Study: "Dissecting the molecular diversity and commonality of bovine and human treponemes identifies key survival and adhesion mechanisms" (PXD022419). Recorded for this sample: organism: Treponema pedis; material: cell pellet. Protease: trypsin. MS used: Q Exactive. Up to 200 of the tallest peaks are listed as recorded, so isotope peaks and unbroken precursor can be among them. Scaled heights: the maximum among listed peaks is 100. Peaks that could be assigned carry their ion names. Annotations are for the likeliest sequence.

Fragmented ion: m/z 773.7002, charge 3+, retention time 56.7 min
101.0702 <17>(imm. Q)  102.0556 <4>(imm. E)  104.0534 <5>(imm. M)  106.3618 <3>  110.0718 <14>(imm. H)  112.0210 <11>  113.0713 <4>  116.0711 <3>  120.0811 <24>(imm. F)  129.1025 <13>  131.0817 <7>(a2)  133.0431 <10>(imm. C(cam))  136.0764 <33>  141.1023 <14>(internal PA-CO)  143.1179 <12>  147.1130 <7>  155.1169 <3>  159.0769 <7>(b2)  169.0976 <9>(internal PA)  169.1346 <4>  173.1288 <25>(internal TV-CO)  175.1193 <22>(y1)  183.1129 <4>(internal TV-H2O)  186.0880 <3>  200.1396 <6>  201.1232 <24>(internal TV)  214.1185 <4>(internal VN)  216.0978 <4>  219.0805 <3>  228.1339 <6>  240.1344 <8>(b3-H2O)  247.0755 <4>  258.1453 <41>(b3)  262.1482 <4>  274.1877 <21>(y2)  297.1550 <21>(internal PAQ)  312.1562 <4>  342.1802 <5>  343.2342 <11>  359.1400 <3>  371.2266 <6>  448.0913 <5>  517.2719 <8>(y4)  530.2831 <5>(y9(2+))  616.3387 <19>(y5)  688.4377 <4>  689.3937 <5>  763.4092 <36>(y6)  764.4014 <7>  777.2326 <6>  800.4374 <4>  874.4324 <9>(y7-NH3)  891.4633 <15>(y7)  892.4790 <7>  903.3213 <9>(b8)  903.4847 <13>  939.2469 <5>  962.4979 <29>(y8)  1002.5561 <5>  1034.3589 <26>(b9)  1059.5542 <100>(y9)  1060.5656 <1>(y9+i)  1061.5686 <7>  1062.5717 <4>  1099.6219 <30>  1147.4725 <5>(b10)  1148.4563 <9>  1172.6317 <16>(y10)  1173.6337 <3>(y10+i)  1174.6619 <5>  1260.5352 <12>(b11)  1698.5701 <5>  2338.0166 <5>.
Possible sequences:
1. GTVC[Carbamidomethyl]MGC[Carbamidomethyl]HMILPAQFVNEVR	almost certain, 99%
PTMs: carbamidomethylation on C4 and carbamidomethylation on C7; Molecular formula: C98H159N29O28S4